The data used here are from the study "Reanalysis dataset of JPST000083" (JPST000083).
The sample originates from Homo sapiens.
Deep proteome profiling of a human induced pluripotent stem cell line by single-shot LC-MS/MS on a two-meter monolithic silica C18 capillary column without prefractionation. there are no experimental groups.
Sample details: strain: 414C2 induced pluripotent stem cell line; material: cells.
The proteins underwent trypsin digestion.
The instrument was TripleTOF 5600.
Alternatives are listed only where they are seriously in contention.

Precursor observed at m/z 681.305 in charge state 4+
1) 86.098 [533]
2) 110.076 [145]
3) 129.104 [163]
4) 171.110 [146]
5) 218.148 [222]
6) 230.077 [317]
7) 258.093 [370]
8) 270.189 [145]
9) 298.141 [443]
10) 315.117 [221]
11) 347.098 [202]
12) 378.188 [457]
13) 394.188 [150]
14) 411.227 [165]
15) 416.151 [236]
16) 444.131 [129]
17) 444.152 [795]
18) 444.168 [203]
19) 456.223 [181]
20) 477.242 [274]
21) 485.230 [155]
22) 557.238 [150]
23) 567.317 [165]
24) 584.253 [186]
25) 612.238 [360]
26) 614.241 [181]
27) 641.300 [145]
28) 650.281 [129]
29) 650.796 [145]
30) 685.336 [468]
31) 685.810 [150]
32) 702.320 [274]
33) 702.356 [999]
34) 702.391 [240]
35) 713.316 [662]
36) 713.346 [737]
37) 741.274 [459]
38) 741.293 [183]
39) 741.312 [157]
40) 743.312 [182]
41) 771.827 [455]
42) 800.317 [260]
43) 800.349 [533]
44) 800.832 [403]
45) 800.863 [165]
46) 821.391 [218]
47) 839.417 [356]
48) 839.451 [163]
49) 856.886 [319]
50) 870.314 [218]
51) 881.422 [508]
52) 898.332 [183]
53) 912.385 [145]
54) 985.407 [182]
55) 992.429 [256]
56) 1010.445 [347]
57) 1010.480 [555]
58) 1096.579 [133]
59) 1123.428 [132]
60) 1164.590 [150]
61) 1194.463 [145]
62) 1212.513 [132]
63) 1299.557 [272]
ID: LGVPC(+57.02)GEPAELGGDASEEDHPQVC(+57.02)AK
Conf.: 0.99
Other candidates: none in contention
Calculated mass: 2721.2010 Da
Intensity explained: 49%
Cleavages seen: 14 of 25
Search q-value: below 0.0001
Protein: Isoform 2 of Sal-like protein 2 (SALL2, Q9Y467-3)
Position in protein: 11-36
Order taken from the database: L1-G2, V3-E7, P8-A9, E17-D19, P21-Q22, V23-C24, A25-K26
Fragment matches: 702.356 -> y6+, 444.152 -> int. PC(+57.02)GE, 713.316 -> b7+, 86.098 -> L/I immonium, 800.349 -> y15++, 881.422 -> b9+, 685.336 -> y6-NH3+, 771.827 -> y14++, 612.238 -> int. PC(+57.02)GEPA, 839.417 -> y7+, 1010.445 -> b10+, 856.886 -> y16++, 230.077 -> int. GGD, 477.242 -> y4+, 1299.557 -> y11+, 992.429 -> b10-H2O+, 218.148 -> y2+, 347.098 -> int. C(+57.02)GE, 743.312 -> y13++, 685.810 -> y12++, 171.110 -> b2+, 912.385 -> y17-H2O++, 1212.513 -> y10+, 650.281 -> y11++